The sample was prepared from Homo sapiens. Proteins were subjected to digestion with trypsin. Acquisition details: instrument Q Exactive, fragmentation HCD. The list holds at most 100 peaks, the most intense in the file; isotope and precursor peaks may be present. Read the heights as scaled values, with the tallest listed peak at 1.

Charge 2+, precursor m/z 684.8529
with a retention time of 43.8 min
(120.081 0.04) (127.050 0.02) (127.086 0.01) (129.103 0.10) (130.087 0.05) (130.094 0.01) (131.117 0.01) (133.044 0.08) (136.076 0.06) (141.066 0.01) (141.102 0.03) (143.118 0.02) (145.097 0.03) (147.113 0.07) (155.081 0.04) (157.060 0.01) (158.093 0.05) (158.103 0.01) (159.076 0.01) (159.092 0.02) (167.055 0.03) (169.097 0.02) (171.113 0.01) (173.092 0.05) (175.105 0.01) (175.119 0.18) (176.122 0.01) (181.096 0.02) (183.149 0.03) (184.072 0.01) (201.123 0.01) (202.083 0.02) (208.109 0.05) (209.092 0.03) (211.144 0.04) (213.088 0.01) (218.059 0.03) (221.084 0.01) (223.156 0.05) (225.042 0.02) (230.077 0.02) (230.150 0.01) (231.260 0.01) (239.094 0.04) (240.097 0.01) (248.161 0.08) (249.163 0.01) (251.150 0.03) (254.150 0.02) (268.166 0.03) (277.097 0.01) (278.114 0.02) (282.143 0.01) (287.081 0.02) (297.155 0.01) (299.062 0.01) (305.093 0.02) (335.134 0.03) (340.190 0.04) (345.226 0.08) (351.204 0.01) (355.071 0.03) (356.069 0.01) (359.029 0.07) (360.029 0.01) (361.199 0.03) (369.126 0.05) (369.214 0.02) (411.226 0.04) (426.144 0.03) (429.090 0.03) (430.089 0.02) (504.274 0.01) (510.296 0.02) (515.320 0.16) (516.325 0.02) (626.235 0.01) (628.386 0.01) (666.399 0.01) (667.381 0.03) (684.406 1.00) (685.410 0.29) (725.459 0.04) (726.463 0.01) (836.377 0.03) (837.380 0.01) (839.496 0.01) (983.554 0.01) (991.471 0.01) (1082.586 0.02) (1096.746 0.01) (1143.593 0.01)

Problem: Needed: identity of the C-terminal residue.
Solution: Lysine, written K.

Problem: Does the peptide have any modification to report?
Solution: Yes (carbamidomethylation on C3).

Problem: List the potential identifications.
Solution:
1) QPC(+57.02)GSNPLPGLTK (99%)

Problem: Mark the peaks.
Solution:
mz,ion
129.103,y1-H2O
130.087,y1-NH3
133.044,imm C(cam)
147.113,y1
208.109,b2-H2O
209.092,b2-NH3
230.150,y2-H2O
248.161,y2
249.163,y2 isotope
268.166,int(LPG)
287.081,int(C(+57.02)GS-H2O)
305.093,int(C(+57.02)GS)
369.126,b3-NH3
369.214,int(PGLT)
426.144,b4-NH3
515.320,y5
516.325,y5 isotope
626.235,b6-H2O
725.459,y7
726.463,y7 isotope
836.377,b8-H2O
837.380,b8-H2O isotope
839.496,y8
983.554,y10
1143.593,y11

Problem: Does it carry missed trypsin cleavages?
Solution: Zero missed sites.

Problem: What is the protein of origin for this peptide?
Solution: Latent-transforming growth factor beta-binding protein 3 (LTBP3, Q9NS15), residues 287 to 299.

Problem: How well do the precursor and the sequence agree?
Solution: The calculated m/z is 684.8506, so the error is +3.3 ppm.